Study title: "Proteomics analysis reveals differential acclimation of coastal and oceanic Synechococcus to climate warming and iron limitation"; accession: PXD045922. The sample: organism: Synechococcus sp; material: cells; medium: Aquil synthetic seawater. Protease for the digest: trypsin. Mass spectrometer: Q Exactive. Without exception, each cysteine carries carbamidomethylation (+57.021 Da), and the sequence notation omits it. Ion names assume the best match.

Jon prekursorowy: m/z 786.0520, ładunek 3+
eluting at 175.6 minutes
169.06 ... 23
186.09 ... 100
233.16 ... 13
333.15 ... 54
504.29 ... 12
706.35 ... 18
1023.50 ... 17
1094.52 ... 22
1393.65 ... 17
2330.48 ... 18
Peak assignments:
m/z 504.29: y4
m/z 706.35: y6 +SD
m/z 1023.50: y9 +AM[Oxidation]V
m/z 1094.52: y10 +A
m/z 1393.65: y13 +DAL
m/z 186.09: b2 +GQ
m/z 333.15: b3 +F
m/z 169.06: b2-17
Sequence: GQFISTSEIDALAAM[Oxidation]VSDSNKR, probability 0.90
Modifications: oxidation on M15; Molecular formula: C98H162N28O37S; Calculated monoisotopic mass: 2355.1376 Da; Precursor mass error: -1.5 ppm; Cleavages seen: 7 of 21; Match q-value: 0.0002; Residues whose order the peaks leave open: G1-Q2, I4-I9, D10-L12, A14-V16, S17-D18, S19-R22